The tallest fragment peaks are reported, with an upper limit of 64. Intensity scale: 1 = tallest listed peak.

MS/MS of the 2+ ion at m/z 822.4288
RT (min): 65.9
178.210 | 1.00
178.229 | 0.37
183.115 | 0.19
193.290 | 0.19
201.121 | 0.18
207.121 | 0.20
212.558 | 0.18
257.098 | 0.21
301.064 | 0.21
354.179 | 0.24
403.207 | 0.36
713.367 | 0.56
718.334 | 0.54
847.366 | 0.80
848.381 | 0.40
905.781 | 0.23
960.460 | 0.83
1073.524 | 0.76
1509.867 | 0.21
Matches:
1) SIQK(+114.04)LIEWENNR	99%
Modified residues: a diglycine remnant of ubiquitin on K4; Chemical formula: C71H114N22O23; Monoisotopic mass: 1642.8427 Da; Species: Homo sapiens; Neutral mass: 1642.843 Da; Order taken from the database: S1-I2, Q3-K4, W8-E9, N10-R12
Peak labels:
183.115 b2-H2O
201.121 b2
403.207 y3
713.367 y10-H2O 2+
718.334 y5
847.366 y6
960.460 y7
1073.524 y8

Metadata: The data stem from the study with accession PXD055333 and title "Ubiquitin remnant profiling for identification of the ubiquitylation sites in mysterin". Organism: Homo sapiens. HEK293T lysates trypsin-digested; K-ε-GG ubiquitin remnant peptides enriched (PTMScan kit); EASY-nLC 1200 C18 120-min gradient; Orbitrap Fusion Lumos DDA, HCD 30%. Sample conditions: strain: HEK293T; material: cells; extract: K-ε-GG ubiquitin remnant peptide enrichment. Proteolysis: trypsin. Note that the data were acquired on Orbitrap Fusion Lumos with HCD fragmentation.